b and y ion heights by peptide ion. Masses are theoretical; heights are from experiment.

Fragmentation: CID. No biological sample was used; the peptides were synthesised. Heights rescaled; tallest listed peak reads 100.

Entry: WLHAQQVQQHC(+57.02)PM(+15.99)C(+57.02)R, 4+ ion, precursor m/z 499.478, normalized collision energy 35
175.119: 2 "y1"
254.637: 3 "b4^2+"
290.123: 5 "y4^2+"
318.666: 9 "b5^2+"
335.150: 2 "y2"
370.138: 11 "y5^2+"
378.153: 5 "y8^3+"
382.696: 20 "b6^2+"
411.176: 18 "y9^3+"
419.548: 3 "b10^3+"
432.230: 30 "b7^2+"
437.230: 6 "b3"
438.667: 12 "y6^2+"
453.862: 14 "y10^3+"
472.891: 15 "b11^3+"
482.185: 11 "y3"
508.267: 5 "b4"
520.227: 8 "y12^3+"
554.254: 3 "b13^3+"
560.288: 9 "b9^2+"
565.914: 21 "y13^3+"
566.726: 91 "y8^2+"
579.238: 20 "y4"
603.608: 67 "y14^3+"
607.597: 5 "b14^3+"
616.260: 100 "y9^2+"
628.818: 6 "b10^2+"
636.325: 18 "b5"
680.289: 29 "y10^2+"
708.833: 3 "b11^2+"
739.268: 9 "y5"
764.384: 18 "b6"
779.837: 6 "y12^2+"
863.452: 2 "b7"
876.327: 2 "y6"

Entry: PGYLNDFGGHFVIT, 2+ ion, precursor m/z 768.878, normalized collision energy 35
318.145: 2 "b3"
431.229: 2 "b4"
529.738: 11 "b10^2+"
545.272: 2 "b5"
603.272: 43 "b11^2+"
652.807: 100 "b12^2+"
660.299: 10 "b6"
709.349: 93 "b13^2+"
730.388: 3 "y7"
807.367: 1 "b7"
877.457: 5 "y8"
992.484: 2 "y9"
1058.469: 5 "b10"
1106.526: 4 "y10"
1205.537: 3 "b11"
1219.611: 2 "y11"
1304.606: 7 "b12"

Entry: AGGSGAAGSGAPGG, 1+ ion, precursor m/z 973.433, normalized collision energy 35
301.151: 16 "y4"
358.172: 23 "y5"
401.178: 5 "b6"
445.204: 18 "y6"
472.215: 5 "b7"
502.226: 100 "y7"
529.237: 7 "b8"
573.263: 84 "y8"
616.269: 25 "b9"
644.300: 14 "y9"
673.290: 41 "b10"
701.321: 41 "y10"
788.353: 16 "y11"
845.375: 64 "y12"
902.396: 12 "y13"

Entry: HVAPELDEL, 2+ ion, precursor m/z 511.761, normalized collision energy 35
237.135: 1 "b2"
261.145: 8 "y2"
308.172: 11 "b3"
324.179: 4 "b6^2+"
376.171: 12 "y3"
381.693: 22 "b7^2+"
446.214: 100 "b8^2+"
489.255: 9 "y4"
534.267: 25 "b5"
647.351: 44 "b6"
715.351: 9 "y6"
762.378: 41 "b7"
891.421: 81 "b8"

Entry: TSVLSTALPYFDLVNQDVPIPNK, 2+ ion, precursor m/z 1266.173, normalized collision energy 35
358.208: 4 "y3"
568.345: 11 "y5"
660.356: 3 "b7"
667.414: 3 "y6"
773.440: 5 "b8"
782.441: 2 "y7"
910.499: 1 "y8"
1024.542: 10 "y9"
1122.599: 3 "y20^2+"
1123.611: 5 "y10"
1180.625: 2 "b11"
1236.695: 4 "y11"
1351.722: 6 "y12"
1498.790: 4 "y13"
1507.804: 3 "b14"
1661.853: 2 "y14"
1749.906: 2 "b16"
1758.906: 100 "y15"
1864.933: 4 "b17"
1871.990: 15 "y16"
1943.027: 4 "y17"
1964.001: 14 "b18"

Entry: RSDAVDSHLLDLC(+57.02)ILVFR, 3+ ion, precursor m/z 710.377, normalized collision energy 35
322.187: 12 "y2"
359.167: 9 "b3"
421.256: 64 "y3"
430.204: 2 "b4"
434.699: 100 "b8^2+"
491.241: 61 "b9^2+"
529.273: 3 "b5"
534.340: 25 "y4"
547.783: 33 "b10^2+"
605.297: 75 "b11^2+"
631.370: 2 "y10^2+"
644.300: 85 "b6"
647.424: 21 "y5"
661.839: 27 "b12^2+"
699.900: 7 "y11^2+"
731.332: 27 "b7"
741.854: 23 "b13^2+"
743.416: 71 "y12^2+"
798.396: 22 "b14^2+"
800.929: 2 "y13^2+"
807.455: 44 "y6"
850.464: 2 "y14^2+"
854.938: 40 "b15^2+"
868.391: 21 "b8"
885.982: 10 "y15^2+"
904.472: 21 "b16^2+"
920.539: 36 "y7"
943.496: 2 "y16^2+"
978.006: 8 "b17^2+"
981.475: 2 "b9"
987.012: 2 "y17^2+"
1035.566: 61 "y8"
1148.650: 63 "y9"
1209.586: 1 "b11"
1261.734: 18 "y10"

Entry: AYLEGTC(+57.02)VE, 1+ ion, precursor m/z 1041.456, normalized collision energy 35
407.159: 3 "y3"
477.234: 3 "b4"
508.207: 7 "y4"
565.229: 11 "y5"
635.304: 14 "b6"
694.271: 35 "y6"
795.334: 32 "b7"
807.355: 49 "y7"
894.403: 100 "b8"

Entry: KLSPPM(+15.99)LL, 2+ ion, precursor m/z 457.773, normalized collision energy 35
132.102: 3 "y1"
242.186: 27 "b2"
245.186: 22 "y2"
329.218: 72 "b3"
335.683: 17 "b6^2+"
392.221: 70 "y3"
426.271: 19 "b4"
489.274: 8 "y4"
523.324: 3 "b5"
586.327: 100 "y5"
670.359: 46 "b6"
673.359: 24 "y6"
783.443: 39 "b7"
786.443: 1 "y7"

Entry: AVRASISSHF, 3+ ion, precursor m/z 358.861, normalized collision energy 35
166.086: 1 "y1"
171.113: 4 "b2"
239.108: 30 "y4^2+"
243.145: 10 "b5^2+"
295.650: 12 "y5^2+"
299.687: 18 "b6^2+"
303.145: 5 "y2"
327.214: 2 "b3"
343.203: 8 "b7^2+"
390.177: 13 "y3"
398.251: 2 "b4"
452.735: 55 "y8^2+"
455.249: 5 "b9^2+"
477.209: 100 "y4"
485.283: 24 "b5"
502.270: 10 "y9^2+"
590.293: 6 "y5"
598.367: 12 "b6"

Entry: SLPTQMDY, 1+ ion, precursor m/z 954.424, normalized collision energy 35
527.282: 2 "b5"
556.207: 3 "y4"
658.323: 7 "b6"
754.308: 100 "y6"
773.350: 9 "b7"